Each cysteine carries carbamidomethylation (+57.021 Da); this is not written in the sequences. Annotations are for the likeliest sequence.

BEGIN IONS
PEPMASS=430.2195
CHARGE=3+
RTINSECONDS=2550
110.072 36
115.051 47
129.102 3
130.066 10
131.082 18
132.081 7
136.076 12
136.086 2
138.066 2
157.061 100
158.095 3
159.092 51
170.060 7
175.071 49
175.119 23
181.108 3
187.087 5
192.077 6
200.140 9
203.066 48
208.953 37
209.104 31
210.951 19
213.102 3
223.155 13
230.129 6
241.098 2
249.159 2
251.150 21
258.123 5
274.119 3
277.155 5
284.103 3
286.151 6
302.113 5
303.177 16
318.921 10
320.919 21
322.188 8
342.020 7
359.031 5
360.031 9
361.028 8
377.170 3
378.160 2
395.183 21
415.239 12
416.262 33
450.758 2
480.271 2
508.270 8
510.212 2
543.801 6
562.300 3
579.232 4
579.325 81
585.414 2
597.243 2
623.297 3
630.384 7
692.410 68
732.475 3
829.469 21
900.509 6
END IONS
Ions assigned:
| m/z | ion |
|---|---|
| 175.119 | y1 |
| 303.177 | y2 |
| 416.262 | y3 |
| 579.325 | y4 |
| 692.410 | y5 |
| 829.469 | y6 |
| 415.239 | y6(2+) |
| 900.509 | y7 |
| 450.758 | y7(2+) |
| 543.801 | y8(2+) |
| 203.066 | b2 |
| 597.243 | b5 |
| 158.095 | y1-17 |
| 286.151 | y2-17 |
| 562.300 | y4-17 |
| 579.232 | b5-18 |
| 175.071 | a2 |
| 181.108 | internal-AH-28 |
| 209.104 | internal-AH |
| 223.155 | internal-HL-28 |
| 230.129 | internal-WA-28 |
| 249.159 | internal-LY-28 |
| 251.150 | internal-HL |
| 258.123 | internal-WA |
| 274.119 | internal-DW-28 |
| 277.155 | internal-LY |
| 302.113 | internal-DW |
| 322.188 | internal-AHL |
| 395.183 | internal-WAH |
| 508.270 | internal-WAHL |
| 510.212 | internal-DWAH |
| 110.072 | Imm-H |
| 136.076 | Imm-Y |
| 159.092 | Imm-W |
Peptide call: SDWAHLYLQR, secure, 99%
Molecular formula: C59H85N17O16
Mass error: +0.5 ppm
Explained intensity: 63%
Bonds covered: 8 of 9
Organism: Homo sapiens
Measured neutral mass: 1287.637 Da

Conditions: In terms of species, the sample is from Homo sapiens. Ion dissociation was performed by HCD.